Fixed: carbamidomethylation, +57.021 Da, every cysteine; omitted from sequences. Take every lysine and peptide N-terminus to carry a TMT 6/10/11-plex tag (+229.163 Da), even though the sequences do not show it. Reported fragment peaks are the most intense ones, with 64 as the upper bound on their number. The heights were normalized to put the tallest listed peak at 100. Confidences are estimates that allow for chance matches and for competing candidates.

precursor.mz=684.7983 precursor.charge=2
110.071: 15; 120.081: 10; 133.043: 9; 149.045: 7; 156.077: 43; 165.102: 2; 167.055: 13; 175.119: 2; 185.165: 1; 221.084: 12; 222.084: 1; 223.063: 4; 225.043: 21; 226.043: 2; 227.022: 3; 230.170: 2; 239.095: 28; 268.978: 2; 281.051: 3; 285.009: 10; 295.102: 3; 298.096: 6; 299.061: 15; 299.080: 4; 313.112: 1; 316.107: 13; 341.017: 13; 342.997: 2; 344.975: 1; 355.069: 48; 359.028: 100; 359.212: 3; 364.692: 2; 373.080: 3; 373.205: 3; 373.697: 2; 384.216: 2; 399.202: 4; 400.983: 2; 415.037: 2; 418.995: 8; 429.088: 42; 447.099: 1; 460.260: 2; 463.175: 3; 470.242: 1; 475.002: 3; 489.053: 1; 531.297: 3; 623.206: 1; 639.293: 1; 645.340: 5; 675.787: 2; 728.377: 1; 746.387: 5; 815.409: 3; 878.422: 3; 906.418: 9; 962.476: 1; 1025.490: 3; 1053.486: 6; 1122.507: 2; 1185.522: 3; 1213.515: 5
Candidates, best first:
1) ETANTCFCH [99%]
Mods: only the fixed ones; Calculated monoisotopic mass: 1367.5801 Da; Matched intensity: 28%; Cleavages seen: 8 of 8; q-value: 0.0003; Observed mass: 1367.582 Da; Specificity: one end was not made by the enzyme; Stretches of unproven order: none
Annotated peaks: 156.08 = y1 | 110.07 = immonium H | 316.11 = y2 | 120.08 = immonium F | 906.42 = b6 | 133.04 = immonium C(cam) | 298.10 = y2-H2O | 1053.49 = b7 | 645.34 = b4 | 746.39 = b5 | 1213.52 = b8 | 531.30 = b3 | 463.18 = y3 | 1185.52 = a8 | 1025.49 = a7 | 359.21 = b1 | 878.42 = a6 | 230.17 = cleaved tag | 460.26 = b2 | 675.79 = precursor-H2O++ | 728.38 = b5-H2O | 623.21 = y4

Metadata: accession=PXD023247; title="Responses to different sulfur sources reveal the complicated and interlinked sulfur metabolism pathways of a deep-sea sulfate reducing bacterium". Source species: Oceanidesulfovibrio marinus. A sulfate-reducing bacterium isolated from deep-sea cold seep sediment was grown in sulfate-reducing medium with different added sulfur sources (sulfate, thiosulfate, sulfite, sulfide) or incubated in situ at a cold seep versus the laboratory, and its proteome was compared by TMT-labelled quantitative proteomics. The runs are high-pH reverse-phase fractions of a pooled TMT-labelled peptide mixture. Sample details: run type: fraction series; strain: CS1; material: cells. Proteins were cut into peptides with trypsin. Recorded with HCD fragmentation (instrument: Q Exactive Plus).